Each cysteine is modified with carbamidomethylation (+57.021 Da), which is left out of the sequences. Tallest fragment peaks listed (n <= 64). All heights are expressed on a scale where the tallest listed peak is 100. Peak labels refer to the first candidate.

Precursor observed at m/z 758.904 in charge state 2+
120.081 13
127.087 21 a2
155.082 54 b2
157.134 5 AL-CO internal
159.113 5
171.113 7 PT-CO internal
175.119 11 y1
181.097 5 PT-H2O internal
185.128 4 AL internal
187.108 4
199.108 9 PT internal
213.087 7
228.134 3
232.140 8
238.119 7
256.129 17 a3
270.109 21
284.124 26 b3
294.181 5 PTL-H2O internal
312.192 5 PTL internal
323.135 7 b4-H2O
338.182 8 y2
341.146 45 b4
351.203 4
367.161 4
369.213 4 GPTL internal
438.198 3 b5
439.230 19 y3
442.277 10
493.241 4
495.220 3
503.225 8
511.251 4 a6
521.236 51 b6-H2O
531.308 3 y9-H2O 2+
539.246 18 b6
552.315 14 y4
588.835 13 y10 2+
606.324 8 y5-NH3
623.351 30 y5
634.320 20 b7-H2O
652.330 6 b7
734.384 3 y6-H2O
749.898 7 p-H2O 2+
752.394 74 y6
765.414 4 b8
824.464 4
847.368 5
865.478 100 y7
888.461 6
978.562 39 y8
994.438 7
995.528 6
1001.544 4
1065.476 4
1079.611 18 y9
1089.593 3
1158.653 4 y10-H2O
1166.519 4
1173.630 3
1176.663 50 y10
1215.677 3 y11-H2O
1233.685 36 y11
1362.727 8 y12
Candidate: (+26.02)-AGEGPTLIEALTYR (very likely)
Calculated mass: 1515.7933 Da | Bond coverage: 12 of 13 | From protein: Pyruvate dehydrogenase E1 component subunit alpha (pdhA, P74490) | Taxon: Synechocystis sp. | Residues the ladder does not order: A1-G2

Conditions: Derived from Synechocystis sp. PCC 6803 substr. GT-I. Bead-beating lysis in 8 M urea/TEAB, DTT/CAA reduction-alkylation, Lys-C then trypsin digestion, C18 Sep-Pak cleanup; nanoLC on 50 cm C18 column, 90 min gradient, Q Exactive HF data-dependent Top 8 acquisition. The peptides result from digestion with trypsin. Instrument: Q Exactive HF; fragmentation: HCD.